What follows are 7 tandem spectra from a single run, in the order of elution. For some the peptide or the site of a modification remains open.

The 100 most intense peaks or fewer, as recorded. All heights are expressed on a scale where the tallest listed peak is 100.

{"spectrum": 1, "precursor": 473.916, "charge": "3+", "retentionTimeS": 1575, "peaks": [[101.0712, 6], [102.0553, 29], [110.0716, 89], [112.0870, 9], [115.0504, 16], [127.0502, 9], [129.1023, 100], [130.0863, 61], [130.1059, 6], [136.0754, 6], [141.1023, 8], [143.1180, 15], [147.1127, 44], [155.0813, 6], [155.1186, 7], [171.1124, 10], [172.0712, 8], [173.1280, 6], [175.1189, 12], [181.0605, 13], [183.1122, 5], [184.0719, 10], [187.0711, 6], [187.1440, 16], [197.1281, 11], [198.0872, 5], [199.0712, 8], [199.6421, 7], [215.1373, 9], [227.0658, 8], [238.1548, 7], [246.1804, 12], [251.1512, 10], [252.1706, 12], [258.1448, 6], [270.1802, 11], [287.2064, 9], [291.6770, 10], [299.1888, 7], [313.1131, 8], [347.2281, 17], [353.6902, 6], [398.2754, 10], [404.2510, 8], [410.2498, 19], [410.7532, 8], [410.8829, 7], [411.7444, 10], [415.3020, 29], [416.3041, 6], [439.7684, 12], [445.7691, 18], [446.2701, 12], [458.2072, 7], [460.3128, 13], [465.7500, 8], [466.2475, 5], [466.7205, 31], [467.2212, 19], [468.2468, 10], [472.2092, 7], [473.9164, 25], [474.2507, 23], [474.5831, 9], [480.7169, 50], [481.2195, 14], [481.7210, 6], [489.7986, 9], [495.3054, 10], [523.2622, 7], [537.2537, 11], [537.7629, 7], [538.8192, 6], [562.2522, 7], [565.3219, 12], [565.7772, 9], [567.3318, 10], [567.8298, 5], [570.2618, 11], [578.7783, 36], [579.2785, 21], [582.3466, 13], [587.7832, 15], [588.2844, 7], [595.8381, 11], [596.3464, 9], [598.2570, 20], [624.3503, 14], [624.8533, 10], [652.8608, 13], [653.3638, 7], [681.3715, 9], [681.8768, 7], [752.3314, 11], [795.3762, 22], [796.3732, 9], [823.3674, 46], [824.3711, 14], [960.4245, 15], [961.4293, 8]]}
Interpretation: ED(-18.01)SQRPGAHLTVK (confidence 60%); alternatively E(-18.01)DSQRPGAHLTVK (confidence 25%)
The fragments leave the site open.
Fragment assignments for the leading candidate:
101.0712,immonium Q
102.0553,a_1
110.0716,immonium H
112.0870,immonium R-NH3
129.1023,y_1-H2O
130.0863,y_1-NH3
130.1059,y_1-H2O isotope
147.1127,y_1
155.0813,PG internal
187.1440,LT-CO internal
197.1281,LT-H2O internal
199.0712,a_2
215.1373,LT internal
227.0658,b_2
246.1804,y_2
251.1512,HL internal
299.1888,y_5++
313.1131,D(-18.01)SQ internal
347.2281,y_3
411.7444,y_8++
460.3128,y_4
473.9164,precursor+++
474.2507,precursor+++ isotope
474.5831,precursor+++ 2nd isotope
480.7169,b_9++
481.2195,b_9++ isotope
481.7210,b_9++ 2nd isotope
489.7986,y_9++
537.2537,b_10++
570.2618,a_5
578.7783,b_11-H2O++
579.2785,b_11-H2O++ isotope
587.7832,b_11++
588.2844,b_11++ isotope
598.2570,b_5
752.3314,b_7
795.3762,a_8
796.3732,a_8 isotope
823.3674,b_8
824.3711,b_8 isotope
960.4245,b_9
961.4293,b_9 isotope

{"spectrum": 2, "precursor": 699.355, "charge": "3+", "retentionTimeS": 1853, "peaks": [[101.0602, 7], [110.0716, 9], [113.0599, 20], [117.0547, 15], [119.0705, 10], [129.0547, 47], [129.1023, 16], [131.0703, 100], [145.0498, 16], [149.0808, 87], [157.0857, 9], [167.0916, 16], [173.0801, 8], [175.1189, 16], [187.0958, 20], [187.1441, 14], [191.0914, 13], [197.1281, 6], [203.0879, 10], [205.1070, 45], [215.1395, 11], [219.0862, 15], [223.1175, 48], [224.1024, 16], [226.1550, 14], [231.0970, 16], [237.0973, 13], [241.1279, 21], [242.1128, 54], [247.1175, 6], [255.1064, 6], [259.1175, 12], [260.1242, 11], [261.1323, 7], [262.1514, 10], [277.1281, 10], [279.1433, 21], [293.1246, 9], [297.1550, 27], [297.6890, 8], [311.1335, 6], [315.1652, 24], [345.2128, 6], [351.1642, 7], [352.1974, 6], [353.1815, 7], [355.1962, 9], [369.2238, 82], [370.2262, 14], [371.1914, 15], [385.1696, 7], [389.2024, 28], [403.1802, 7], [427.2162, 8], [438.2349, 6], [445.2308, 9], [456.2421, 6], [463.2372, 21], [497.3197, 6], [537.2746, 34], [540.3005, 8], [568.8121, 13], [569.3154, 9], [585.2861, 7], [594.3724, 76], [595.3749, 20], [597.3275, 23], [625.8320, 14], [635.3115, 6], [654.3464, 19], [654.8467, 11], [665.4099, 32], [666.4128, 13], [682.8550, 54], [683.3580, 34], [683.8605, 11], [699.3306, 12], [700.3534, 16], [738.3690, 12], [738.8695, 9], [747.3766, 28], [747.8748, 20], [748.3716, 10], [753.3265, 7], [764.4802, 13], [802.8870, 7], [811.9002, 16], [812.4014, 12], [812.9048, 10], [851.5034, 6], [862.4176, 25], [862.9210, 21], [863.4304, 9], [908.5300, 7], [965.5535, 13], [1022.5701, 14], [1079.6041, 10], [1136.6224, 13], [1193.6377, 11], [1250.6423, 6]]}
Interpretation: ASTLTEEGGGGGGGGGSVAPKPPR (confidence 99%)
Molecular formula: C86H142N28O33
Backbone bonds with an ion: 20 of 23
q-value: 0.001
Organism: Homo sapiens
Fragment assignments:
175.1189,y_1
242.1128,b_3-H2O
260.1242,b_3
297.6890,y_5++
315.1652,GSVA internal
352.1974,y_3-NH3
355.1962,b_4-H2O
369.2238,y_3
370.2262,y_3 isotope
445.2308,TLTE internal
456.2421,b_5-H2O
497.3197,y_4
540.3005,y_12++
568.8121,y_13++
569.3154,y_13++ isotope
585.2861,b_6-H2O
594.3724,y_5
595.3749,y_5 isotope
597.3275,y_14++
625.8320,y_15++
654.3464,y_16++
654.8467,y_16++ isotope
665.4099,y_6
666.4128,y_6 isotope
682.8550,y_17++
683.3580,y_17++ isotope
683.8605,y_17++ 2nd isotope
738.3690,y_18-H2O++
738.8695,y_18-H2O++ isotope
747.3766,y_18++
747.8748,y_18++ isotope
748.3716,y_18++ 2nd isotope
764.4802,y_7
802.8870,y_19-H2O++
811.9002,y_19++
812.4014,y_19++ isotope
812.9048,y_19++ 2nd isotope
851.5034,y_8
862.4176,y_20++
862.9210,y_20++ isotope
863.4304,y_20++ 2nd isotope
908.5300,y_9
965.5535,y_10
1022.5701,y_11
1079.6041,y_12
1136.6224,y_13
1193.6377,y_14
1250.6423,y_15

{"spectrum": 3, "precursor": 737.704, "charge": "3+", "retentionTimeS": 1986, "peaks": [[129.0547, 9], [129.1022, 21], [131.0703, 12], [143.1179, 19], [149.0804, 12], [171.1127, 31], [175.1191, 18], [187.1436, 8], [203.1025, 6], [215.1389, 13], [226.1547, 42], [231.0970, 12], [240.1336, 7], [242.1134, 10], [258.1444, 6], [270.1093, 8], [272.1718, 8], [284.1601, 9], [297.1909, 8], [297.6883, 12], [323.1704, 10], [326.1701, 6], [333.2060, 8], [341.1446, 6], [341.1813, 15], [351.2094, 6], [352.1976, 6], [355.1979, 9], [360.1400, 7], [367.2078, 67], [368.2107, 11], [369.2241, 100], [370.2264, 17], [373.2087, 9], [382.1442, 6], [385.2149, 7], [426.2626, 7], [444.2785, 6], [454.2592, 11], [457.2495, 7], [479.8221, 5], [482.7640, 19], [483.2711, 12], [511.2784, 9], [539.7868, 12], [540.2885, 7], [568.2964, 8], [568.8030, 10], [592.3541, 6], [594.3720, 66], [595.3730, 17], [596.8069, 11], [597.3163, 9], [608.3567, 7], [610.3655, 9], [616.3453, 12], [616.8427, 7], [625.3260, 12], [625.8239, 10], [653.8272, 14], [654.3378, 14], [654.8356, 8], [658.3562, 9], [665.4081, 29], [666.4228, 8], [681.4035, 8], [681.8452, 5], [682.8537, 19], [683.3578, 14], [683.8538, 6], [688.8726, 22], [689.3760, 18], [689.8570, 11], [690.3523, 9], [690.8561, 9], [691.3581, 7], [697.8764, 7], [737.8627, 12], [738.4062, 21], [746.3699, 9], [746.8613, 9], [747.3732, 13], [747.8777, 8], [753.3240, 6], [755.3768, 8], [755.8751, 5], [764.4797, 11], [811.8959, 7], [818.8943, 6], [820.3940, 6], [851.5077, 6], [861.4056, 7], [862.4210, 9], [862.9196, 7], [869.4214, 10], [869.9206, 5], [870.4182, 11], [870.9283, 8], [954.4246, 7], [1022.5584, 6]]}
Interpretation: unknown

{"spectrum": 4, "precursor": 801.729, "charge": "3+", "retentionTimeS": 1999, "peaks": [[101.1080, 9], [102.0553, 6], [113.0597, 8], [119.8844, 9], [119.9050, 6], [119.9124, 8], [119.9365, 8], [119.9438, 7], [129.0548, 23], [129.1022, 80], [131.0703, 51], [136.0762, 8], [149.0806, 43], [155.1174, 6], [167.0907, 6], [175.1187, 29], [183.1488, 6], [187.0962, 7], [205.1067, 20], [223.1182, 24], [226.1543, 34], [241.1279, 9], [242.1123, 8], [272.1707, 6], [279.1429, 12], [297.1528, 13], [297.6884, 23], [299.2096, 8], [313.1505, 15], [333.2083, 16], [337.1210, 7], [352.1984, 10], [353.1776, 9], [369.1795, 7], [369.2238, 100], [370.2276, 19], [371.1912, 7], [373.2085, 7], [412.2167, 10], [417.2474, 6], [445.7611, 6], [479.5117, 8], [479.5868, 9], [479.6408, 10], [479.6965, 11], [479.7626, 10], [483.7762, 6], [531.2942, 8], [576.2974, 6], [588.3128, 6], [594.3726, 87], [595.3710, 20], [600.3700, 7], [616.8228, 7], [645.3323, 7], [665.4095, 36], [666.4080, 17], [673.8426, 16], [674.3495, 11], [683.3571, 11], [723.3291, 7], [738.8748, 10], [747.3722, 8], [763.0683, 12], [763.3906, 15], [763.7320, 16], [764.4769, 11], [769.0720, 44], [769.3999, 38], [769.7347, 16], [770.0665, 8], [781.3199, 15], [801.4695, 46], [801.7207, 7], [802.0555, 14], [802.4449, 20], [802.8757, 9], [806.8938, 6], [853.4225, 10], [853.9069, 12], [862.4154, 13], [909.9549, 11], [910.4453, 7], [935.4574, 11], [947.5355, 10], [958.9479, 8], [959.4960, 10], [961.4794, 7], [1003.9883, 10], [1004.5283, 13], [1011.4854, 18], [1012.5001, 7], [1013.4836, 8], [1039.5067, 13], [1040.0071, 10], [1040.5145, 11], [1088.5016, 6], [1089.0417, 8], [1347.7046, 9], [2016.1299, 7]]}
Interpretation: KVASTLTEEGGGGGGGGGS(+79.97)VAPKPPR (confidence 99%)
Molecular formula: C97H164N31O38P
Backbone bonds with an ion: 11 of 25
Organism: Homo sapiens
Fragment assignments:
101.1080,a_1
102.0553,immonium E
175.1187,y_1
226.1543,PK internal
272.1707,y_2
297.6884,y_5++
299.2096,b_3
333.2083,y_6++
352.1984,y_3-NH3
369.2238,y_3
370.2276,y_3 isotope
373.2085,ASTL internal
417.2474,y_8-H3PO4++
445.7611,y_9-H3PO4++
531.2942,y_12-H3PO4++
588.3128,y_14-H3PO4++
594.3726,y_5
595.3710,y_5 isotope
600.3700,b_6
616.8228,y_15-H3PO4++
645.3323,y_16-H3PO4++
665.4095,y_6
666.4080,y_6 isotope
673.8426,y_17-H3PO4++
674.3495,y_17-H3PO4++ isotope
764.4769,y_7
769.0720,precursor-H3PO4+++
769.3999,precursor-H3PO4+++ isotope
769.7347,precursor-H3PO4+++ 2nd isotope
770.0665,precursor-H3PO4+++ 3rd isotope
801.7207,precursor+++
802.0555,precursor+++ isotope
853.4225,y_20-H3PO4++
909.9549,y_21-H3PO4++
947.5355,y_10-H3PO4
958.9479,y_21++
959.4960,b_9
1003.9883,y_23-H3PO4++
1039.5067,y_24-H3PO4++
1040.0071,y_24-H3PO4++ isotope
1040.5145,y_24-H3PO4++ 2nd isotope
1088.5016,y_24++
1089.0417,y_25-H3PO4++

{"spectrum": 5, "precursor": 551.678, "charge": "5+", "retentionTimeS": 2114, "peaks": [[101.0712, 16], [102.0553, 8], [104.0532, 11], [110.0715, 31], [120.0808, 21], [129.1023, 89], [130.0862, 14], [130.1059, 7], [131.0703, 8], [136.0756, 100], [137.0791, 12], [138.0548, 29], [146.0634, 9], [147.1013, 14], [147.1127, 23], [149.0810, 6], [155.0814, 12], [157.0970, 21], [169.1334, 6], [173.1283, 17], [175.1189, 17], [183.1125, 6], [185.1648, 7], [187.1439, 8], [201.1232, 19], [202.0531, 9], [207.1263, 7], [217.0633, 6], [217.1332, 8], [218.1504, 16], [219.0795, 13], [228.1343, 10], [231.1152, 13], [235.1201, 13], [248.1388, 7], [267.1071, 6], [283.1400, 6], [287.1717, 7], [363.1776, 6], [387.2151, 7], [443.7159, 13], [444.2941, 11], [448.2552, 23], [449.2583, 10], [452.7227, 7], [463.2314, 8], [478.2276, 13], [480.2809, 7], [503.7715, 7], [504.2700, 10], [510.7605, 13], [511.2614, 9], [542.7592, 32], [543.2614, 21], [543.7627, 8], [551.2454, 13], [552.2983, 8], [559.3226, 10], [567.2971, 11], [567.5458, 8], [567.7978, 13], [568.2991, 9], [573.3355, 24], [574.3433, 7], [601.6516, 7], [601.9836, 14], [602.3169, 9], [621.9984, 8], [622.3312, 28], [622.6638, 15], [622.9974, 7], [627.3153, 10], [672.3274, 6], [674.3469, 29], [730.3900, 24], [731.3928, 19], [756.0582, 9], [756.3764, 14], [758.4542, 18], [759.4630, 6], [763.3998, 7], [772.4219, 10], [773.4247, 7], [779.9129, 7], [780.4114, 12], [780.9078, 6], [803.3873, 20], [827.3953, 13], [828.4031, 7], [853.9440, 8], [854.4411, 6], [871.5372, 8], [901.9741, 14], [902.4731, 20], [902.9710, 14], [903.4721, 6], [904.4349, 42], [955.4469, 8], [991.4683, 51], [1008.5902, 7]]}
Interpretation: GVAM(+15.99)N(+0.98)PVEHPFGGGNHQHIGKPSTIR (confidence 35%); alternatively GVAM(+15.99)NPVEHPFGGGN(+0.98)HQHIGKPSTIR (confidence 30%); alternatively GVAM(+15.99)NPVEHPFGGGNHQ(+0.98)HIGKPSTIR (confidence 15%); alternatively GVAM(+15.99)NPVEHPFGGGNHQHIGKPSTIR via the M+1 peak (confidence 10%)
Organism: Homo sapiens
Fragment assignments for the leading candidate:
101.0712,immonium Q
102.0553,immonium E
104.0532,immonium M
110.0715,immonium H
120.0808,immonium F
129.1023,a_2
130.1059,a_2 isotope
157.0970,b_2
175.1189,y_1
228.1343,b_3
287.1717,y_5++
463.2314,PVEH internal
573.3355,y_5
574.3433,y_5 isotope
601.6516,y_17+++
601.9836,y_17+++ isotope
602.3169,y_17+++ 2nd isotope
758.4542,y_7
759.4630,y_7 isotope
779.9129,y_15++
780.4114,y_15++ isotope
780.9078,y_15++ 2nd isotope
871.5372,y_8
901.9741,y_17++
902.4731,y_17++ isotope
902.9710,y_17++ 2nd isotope
903.4721,y_17++ 3rd isotope
1008.5902,y_9

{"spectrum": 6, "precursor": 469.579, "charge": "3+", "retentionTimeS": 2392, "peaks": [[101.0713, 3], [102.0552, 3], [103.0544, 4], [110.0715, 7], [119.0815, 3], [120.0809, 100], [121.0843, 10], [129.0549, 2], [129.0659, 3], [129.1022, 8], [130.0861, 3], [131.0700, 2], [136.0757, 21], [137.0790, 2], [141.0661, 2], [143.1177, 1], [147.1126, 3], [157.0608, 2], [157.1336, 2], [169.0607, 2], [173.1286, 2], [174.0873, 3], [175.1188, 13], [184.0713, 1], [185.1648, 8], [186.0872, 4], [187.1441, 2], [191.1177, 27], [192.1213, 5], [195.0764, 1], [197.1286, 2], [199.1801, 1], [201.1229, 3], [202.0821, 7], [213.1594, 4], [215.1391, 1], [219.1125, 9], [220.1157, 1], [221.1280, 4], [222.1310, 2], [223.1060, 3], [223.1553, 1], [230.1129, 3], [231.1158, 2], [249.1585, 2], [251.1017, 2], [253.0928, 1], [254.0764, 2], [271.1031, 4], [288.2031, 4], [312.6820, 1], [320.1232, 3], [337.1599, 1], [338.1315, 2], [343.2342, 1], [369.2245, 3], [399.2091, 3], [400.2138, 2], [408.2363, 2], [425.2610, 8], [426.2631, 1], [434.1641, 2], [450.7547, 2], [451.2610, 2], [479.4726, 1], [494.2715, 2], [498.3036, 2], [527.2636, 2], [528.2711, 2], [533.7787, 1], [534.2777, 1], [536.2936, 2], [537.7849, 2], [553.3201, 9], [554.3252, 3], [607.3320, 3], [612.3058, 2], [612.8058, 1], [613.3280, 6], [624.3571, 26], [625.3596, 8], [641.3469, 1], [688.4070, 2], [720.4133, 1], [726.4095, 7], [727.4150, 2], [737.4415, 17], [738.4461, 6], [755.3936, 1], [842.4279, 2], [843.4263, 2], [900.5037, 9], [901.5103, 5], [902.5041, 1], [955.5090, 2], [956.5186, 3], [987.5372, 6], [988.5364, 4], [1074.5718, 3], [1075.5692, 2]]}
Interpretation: FANSSYLAQHIR (confidence 99%)
Molecular formula: C63H95N19O18
Backbone bonds with an ion: 10 of 11
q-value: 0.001
Organism: Homo sapiens
Fragment assignments:
101.0713,immonium Q
110.0715,immonium H
120.0809,immonium F
121.0843,immonium F isotope
136.0757,immonium Y
137.0790,immonium Y isotope
174.0873,NS-CO internal
175.1188,y_1
184.0713,NS-H2O internal
186.0872,AN internal
191.1177,a_2
192.1213,a_2 isotope
202.0821,NS internal
219.1125,b_2
220.1157,b_2 isotope
223.1060,SY-CO internal
251.1017,SY internal
288.2031,y_2
312.6820,y_5++
320.1232,SSY-H2O internal
337.1599,AQH internal
338.1315,SSY internal
369.2245,y_6++
408.2363,y_3-NH3
425.2610,y_3
426.2631,y_3 isotope
450.7547,y_7++
494.2715,y_8++
536.2936,y_4-NH3
537.7849,y_9++
553.3201,y_4
554.3252,y_4 isotope
607.3320,y_5-NH3
624.3571,y_5
625.3596,y_5 isotope
720.4133,y_6-NH3
737.4415,y_6
738.4461,y_6 isotope
900.5037,y_7
901.5103,y_7 isotope
987.5372,y_8
988.5364,y_8 isotope
1074.5718,y_9
1075.5692,y_9 isotope

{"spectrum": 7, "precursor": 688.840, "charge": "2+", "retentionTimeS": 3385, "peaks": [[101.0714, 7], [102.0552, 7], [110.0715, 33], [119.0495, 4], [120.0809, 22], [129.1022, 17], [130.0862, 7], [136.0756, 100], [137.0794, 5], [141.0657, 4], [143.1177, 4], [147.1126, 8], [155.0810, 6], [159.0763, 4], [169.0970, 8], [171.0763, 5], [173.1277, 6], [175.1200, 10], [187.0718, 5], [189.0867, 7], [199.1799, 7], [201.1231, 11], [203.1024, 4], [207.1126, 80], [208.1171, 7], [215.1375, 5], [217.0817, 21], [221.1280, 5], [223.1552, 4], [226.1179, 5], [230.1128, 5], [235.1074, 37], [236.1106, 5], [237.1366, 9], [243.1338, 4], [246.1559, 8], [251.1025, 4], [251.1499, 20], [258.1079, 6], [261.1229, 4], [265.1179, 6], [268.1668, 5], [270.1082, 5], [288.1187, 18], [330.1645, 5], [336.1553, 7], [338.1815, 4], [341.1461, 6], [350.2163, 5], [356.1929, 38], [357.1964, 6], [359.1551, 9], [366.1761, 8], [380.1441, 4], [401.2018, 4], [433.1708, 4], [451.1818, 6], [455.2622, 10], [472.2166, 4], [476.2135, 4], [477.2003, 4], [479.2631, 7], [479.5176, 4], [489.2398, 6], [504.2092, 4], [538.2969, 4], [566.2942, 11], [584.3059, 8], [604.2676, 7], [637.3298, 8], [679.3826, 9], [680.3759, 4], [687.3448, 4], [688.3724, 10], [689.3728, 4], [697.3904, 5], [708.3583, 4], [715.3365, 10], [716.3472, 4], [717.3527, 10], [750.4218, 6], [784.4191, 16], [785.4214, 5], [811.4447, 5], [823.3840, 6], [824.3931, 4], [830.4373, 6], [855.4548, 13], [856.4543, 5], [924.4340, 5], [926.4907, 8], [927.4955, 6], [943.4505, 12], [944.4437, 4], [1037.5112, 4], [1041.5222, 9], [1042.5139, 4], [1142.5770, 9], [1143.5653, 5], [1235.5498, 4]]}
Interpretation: AYTDAASLEVHLS (confidence 99%)
Molecular formula: C60H93N15O22
Backbone bonds with an ion: 9 of 12
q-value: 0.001
Organism: Homo sapiens
Fragment assignments:
102.0552,immonium E
110.0715,immonium H
136.0756,immonium Y
137.0794,immonium Y isotope
141.0657,AS-H2O internal
159.0763,AS internal
187.0718,DA internal
189.0867,TD-CO internal
201.1231,y_2-H2O
207.1126,a_2
208.1171,a_2 isotope
215.1375,LE-CO internal
217.0817,TD internal
223.1552,HL-CO internal
230.1128,AAS internal
235.1074,b_2
236.1106,b_2 isotope
237.1366,VH internal
243.1338,LE internal
251.1499,HL internal
258.1079,DAA internal
265.1179,YT internal
270.1082,TDA-H2O internal
288.1187,TDA internal
330.1645,SLE internal
336.1553,b_3
338.1815,y_3-H2O
350.2163,VHL internal
356.1929,y_3
357.1964,y_3 isotope
359.1551,TDAA internal
366.1761,EVH internal
380.1441,YTD internal
401.2018,ASLE internal
433.1708,b_4-H2O
451.1818,b_4
455.2622,y_4
479.2631,LEVH internal
504.2092,b_5-H2O
566.2942,y_5-H2O
584.3059,y_5
679.3826,y_6-H2O
697.3904,y_6
784.4191,y_7
785.4214,y_7 isotope
855.4548,y_8
856.4543,y_8 isotope
926.4907,y_9
927.4955,y_9 isotope
1041.5222,y_10
1142.5770,y_11

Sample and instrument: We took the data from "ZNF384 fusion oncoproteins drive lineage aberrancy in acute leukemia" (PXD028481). The sample comes from Homo sapiens. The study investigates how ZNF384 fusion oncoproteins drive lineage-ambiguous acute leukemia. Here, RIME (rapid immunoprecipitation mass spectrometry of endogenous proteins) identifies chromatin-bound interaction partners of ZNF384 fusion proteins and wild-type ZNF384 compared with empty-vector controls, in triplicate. The protease here was trypsin. The measurements used Q Exactive as the mass spectrometer and HCD for fragmentation.